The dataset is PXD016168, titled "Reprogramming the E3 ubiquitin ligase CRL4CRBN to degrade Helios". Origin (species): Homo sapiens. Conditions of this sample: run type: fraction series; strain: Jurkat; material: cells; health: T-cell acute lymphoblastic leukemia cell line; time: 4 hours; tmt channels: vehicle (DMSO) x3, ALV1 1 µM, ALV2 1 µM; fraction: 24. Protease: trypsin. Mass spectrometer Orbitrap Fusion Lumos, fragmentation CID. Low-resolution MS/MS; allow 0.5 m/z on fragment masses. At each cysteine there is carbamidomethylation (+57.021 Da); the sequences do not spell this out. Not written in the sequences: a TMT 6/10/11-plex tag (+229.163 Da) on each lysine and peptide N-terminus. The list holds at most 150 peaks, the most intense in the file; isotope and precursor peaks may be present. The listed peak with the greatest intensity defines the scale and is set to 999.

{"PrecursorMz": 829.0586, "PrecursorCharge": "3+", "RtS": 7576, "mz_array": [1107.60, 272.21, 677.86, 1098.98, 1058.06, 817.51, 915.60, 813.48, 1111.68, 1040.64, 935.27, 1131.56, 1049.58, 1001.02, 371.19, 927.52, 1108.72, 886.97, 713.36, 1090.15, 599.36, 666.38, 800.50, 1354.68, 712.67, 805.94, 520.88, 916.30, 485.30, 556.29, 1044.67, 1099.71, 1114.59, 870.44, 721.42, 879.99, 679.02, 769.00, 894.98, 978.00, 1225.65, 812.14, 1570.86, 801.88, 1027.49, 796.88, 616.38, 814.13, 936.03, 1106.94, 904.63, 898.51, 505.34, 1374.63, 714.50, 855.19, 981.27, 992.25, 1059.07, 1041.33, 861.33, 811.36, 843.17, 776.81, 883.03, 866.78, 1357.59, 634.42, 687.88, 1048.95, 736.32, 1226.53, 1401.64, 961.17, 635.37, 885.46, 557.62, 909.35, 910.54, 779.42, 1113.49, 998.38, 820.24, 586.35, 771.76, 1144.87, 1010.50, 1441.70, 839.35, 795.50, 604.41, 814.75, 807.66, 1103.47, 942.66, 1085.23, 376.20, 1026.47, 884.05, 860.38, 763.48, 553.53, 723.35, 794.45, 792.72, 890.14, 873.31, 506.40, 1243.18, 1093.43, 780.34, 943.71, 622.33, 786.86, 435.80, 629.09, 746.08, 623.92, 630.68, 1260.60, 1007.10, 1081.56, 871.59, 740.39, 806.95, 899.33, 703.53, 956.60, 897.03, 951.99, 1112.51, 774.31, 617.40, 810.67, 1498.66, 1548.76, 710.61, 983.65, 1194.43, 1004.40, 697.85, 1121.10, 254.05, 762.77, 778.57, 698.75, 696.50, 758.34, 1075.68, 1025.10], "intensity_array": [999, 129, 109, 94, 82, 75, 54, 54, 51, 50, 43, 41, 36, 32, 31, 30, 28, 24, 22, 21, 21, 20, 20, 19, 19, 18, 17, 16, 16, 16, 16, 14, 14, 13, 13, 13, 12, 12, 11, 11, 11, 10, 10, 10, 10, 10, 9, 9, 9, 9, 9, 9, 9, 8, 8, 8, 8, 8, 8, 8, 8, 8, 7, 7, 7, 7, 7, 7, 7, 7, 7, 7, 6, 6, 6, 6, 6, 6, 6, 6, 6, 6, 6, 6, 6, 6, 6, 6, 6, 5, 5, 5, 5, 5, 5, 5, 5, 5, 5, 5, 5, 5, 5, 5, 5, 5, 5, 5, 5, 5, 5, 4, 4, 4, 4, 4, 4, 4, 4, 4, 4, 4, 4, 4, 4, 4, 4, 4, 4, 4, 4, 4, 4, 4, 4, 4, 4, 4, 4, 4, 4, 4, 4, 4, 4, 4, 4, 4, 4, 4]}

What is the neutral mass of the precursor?
The calculation (m/z − 1.00728) × 3 returns 2484.154 Da.

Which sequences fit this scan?
CYLFGGLANESEDSNNNVPR
Match confidence: 99%

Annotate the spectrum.
272.21 -> y2 +PR, 371.19 -> y3 +V, 599.36 -> y5 +NN, 713.36 -> y6 +N, 915.60 -> y8 +DS, 1131.56 -> y10 +SE, 666.38 -> b3 +CYL, 813.48 -> b4 +F, 927.52 -> b6 +GG, 1040.64 -> b7 +L, 1111.68 -> b8 +A, 677.86 -> b10 2+ +NE, 886.97 -> b14 2+, 1001.02 -> b16 2+ +NN, 1058.06 -> b17 2+ +N, 1107.60 -> b18 2+ +V, 935.27 -> b15-H2O 2+, 1098.98 -> b18-H2O 2+ or b18-NH3 2+, 714.50 -> y6 isotope, 1112.51 -> b8 isotope

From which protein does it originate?
Host cell factor 2 (HCFC2, Q9Y5Z7), residues 139 to 158.

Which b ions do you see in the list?
b3, b4, b6, b7, b8, b10, b14, b16, b17 and b18.